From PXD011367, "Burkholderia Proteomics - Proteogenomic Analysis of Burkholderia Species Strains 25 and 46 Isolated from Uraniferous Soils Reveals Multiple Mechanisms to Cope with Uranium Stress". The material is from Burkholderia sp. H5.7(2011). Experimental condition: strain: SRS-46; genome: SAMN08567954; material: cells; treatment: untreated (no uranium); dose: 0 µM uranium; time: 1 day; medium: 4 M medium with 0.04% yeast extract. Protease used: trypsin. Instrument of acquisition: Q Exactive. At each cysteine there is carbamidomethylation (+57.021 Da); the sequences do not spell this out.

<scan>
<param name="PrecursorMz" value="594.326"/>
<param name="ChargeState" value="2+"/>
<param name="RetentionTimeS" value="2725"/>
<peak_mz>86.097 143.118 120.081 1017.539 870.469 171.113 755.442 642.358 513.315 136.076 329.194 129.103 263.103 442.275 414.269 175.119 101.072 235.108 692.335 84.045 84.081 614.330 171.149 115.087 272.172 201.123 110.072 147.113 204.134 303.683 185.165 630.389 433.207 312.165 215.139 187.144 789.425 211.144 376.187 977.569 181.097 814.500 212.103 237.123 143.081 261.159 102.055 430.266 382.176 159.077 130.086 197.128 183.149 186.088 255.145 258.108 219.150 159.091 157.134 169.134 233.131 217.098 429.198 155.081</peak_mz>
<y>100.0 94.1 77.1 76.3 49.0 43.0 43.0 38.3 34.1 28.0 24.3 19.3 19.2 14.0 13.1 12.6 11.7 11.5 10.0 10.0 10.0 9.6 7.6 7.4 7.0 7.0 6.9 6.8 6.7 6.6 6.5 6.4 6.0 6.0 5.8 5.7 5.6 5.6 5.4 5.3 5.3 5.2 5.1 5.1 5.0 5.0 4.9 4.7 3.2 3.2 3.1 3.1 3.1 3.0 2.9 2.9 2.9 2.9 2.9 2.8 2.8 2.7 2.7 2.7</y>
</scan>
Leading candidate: AVFDLEALGPR
Posterior probability: 0.99
Modifications: none
Formula: C54H86N14O16
Explained intensity: 72%
Fragment annotation:
imm E-H2O 84.045
imm L/I 86.097
imm E 102.055
imm F 120.081
a2 143.118
int. GP 155.081
b2 171.113
y1 175.119
int. FD-CO 235.108
y2-NH3 255.145
int. FD 263.103
y2 272.172
y3-NH3 312.165
y3 329.194
int. FDL 376.187
int. DLEA 429.198
b4 433.207
y4 442.275
y5 513.315
y6 642.358
y7 755.442
y8 870.469
y9 1017.539